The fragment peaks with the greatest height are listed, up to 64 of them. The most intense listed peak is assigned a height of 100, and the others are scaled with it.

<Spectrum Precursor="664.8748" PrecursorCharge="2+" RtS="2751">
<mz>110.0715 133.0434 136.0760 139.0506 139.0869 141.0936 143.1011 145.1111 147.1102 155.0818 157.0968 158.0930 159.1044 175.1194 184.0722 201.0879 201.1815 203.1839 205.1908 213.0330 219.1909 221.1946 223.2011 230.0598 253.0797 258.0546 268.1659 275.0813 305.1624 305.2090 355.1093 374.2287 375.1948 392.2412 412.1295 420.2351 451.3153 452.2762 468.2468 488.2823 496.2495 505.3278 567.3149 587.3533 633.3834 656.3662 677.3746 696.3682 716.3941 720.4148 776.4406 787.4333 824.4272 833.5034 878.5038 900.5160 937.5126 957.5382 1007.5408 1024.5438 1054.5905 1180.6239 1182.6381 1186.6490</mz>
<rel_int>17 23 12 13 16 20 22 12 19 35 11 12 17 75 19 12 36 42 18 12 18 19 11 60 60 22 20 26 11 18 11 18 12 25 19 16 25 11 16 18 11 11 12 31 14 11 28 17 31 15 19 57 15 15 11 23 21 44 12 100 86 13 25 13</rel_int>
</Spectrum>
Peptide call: (+304.21)-SLQSISSFR (very high, 99%)
Formula: C51[13C]7H97N16[15N]O18 | Calculated monoisotopic mass: 1327.7403 Da | Precursor mass error: -3.9 ppm | Intensity explained: 17% | Bond coverage: 6 of 8 | Residues the ladder does not order: S6-F8
Peaks accounted for: {"y1-17": 158.0930, "y1": 175.1194, "y2-17": 305.1624, "b1": 392.2412, "y4": 496.2495, "b2": 505.3278, "b3": 633.3834, "parent-17^2": 656.3662, "y6": 696.3682, "b4": 720.4148, "y7": 824.4272, "b5": 833.5034, "y8": 937.5126}

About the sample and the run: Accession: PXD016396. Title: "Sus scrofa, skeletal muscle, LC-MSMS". Derived from Sus scrofa domesticus. Enzymatic digestion was performed using trypsin. Acquired on Orbitrap Fusion with HCD.